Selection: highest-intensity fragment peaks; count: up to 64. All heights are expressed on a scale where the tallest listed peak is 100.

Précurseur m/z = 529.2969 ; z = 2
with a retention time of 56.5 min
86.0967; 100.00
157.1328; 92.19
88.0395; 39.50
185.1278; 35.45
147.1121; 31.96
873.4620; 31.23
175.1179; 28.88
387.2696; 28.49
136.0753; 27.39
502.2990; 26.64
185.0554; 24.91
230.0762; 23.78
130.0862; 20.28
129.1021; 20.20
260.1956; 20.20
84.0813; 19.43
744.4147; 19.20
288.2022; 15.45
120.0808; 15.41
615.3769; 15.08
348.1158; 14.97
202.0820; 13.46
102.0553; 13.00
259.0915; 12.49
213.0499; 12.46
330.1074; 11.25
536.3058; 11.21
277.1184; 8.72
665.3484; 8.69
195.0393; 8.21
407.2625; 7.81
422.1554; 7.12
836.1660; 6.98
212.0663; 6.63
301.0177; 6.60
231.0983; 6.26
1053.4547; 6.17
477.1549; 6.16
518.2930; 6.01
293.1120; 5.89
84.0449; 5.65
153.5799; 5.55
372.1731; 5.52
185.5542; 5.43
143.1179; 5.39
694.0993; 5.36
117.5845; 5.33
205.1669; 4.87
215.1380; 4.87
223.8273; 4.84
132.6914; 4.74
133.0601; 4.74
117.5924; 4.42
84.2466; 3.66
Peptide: ALEEIDVLR, 99%
Modified residues: none | Elemental formula: C46H80N12O16 | Precursor error: -2.2 ppm | Matched intensity: 54% | Backbone bonds with an ion: 7 of 8 | Source protein: Transcriptional regulator, NifA subfamily, Fis Family (NITMOv2_4144, A0A0K2GHW8) | Position in protein: 182-190 | Precursor neutral mass: 1056.579 Da | Stretches of unproven order: A1-L2
What each peak is:
m/z 175.1179: y1
m/z 288.2022: y2
m/z 387.2696: y3
m/z 502.2990: y4
m/z 615.3769: y5
m/z 744.4147: y6
m/z 873.4620: y7
m/z 185.1278: b2
m/z 157.1328: a2
m/z 231.0983: EE-CO internal
m/z 259.0915: EE internal
m/z 372.1731: LEE internal
m/z 84.0449: E-H2O immonium
m/z 86.0967: L/I immonium
m/z 88.0395: D immonium
m/z 102.0553: E immonium

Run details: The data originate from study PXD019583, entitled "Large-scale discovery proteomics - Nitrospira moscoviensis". Taxon: Nitrospira moscoviensis. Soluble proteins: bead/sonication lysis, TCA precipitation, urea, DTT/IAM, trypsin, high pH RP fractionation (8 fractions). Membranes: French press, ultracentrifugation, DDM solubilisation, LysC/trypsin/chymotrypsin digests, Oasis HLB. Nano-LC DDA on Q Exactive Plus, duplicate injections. Experimental condition: run type: fraction series; strain: M-1; genome: NZ_CP011801.1; material: cells; medium: NOB mineral salts medium with nitrite; setting: membrane bioreactor, steady state; extract: soluble protein fraction, high pH reversed-phase fractionated; fraction: high pH fraction 2. Digested with trypsin.